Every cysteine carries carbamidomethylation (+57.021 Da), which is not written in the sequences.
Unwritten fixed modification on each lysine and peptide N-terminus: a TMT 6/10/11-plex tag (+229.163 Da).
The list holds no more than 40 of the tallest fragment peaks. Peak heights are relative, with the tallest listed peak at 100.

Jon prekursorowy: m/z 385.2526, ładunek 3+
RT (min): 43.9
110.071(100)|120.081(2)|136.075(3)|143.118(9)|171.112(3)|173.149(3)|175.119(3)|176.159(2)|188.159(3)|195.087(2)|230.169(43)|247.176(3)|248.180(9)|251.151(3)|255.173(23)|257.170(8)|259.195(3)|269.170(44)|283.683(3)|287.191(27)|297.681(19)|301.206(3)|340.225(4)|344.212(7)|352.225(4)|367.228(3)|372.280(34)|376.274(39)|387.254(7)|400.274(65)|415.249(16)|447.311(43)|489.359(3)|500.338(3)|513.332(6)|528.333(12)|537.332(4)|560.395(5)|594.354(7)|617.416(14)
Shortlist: {"GIHGLAK": "confident"}
Formula: C47[13C]8H94N12[15N]2O12
Theoretical neutral mass: 1152.7385 Da
Error: -2.2 ppm
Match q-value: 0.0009
Protein match: Flap endonuclease 1 (Fen1, P39749)
Protein positions: 2-8
Organism: Mus musculus
Observed mass: 1152.736 Da
Order not shown by the fragments: none
Annotated peaks:
110.071,imm(H)
143.118,internal GL-CO
171.112,internal GL
195.087,internal HG
230.169,intact tag
251.151,internal IH
259.195,a1
269.170,b3^2
287.191,b1
297.681,b4^2
372.280,a2
376.274,y1
400.274,b2
447.311,y2
537.332,b3
560.395,y3
594.354,b4
617.416,y4

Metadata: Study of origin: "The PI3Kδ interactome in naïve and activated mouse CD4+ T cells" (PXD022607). Sample source (organism): Mus musculus. The sample: material: CD4+ T cell blasts; extract: streptavidin affinity purification; mixed: p110δ-AviTag vs control pull-down, unstimulated vs TCR-stimulated. The proteins underwent trypsin digestion. Setup: Q Exactive Plus, HCD.